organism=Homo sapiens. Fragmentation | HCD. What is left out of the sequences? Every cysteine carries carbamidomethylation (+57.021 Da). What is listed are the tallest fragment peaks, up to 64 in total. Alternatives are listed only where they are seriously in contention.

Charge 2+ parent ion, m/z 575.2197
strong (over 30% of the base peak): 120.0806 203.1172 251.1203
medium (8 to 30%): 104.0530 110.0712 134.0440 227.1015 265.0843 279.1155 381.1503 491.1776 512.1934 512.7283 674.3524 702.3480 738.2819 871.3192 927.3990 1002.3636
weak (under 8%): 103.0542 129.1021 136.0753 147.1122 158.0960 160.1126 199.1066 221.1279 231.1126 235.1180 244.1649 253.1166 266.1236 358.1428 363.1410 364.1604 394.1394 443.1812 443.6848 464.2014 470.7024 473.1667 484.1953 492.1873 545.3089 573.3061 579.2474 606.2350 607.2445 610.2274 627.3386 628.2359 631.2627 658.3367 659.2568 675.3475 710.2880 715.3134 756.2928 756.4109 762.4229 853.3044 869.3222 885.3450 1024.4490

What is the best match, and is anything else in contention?
- FMDQHPEMD (0.99)

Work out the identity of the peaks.
- 120.0806: imm F
- 251.1203: a2+
- 381.1503: internal DQH
- 871.3192: y7+
- 491.1776: y4+
- 738.2819: y6-H2O+
- 104.0530: imm M
- 110.0712: imm H
- 227.1015: internal PE
- 1002.3636: y8+
- 265.0843: y2+
- 134.0440: y1+
- 279.1155: b2+
- 659.2568: b5+
- 628.2359: y5+
- 885.3450: b7+
- 631.2627: a5+
- 610.2274: y5-H2O+
- 358.1428: internal PEM
- 394.1394: b3+
- 199.1066: internal PE-CO
- 443.6848: b7++ isotope
- 756.2928: y6+
- 443.1812: b7++
- 853.3044: y7-H2O+
- 473.1667: y4-H2O+
- 266.1236: internal QH
- 235.1180: internal HP
- 364.1604: internal HPE

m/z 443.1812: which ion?
At m/z 443.1812: b7++, corresponding to the first 7 residues (FMDQHPE), charge 2+.

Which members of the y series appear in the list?
y1, y2, y4, y5, y6, y7 and y8.

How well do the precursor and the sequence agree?
The error is -1.6 ppm, given a calculated m/z of 575.2206.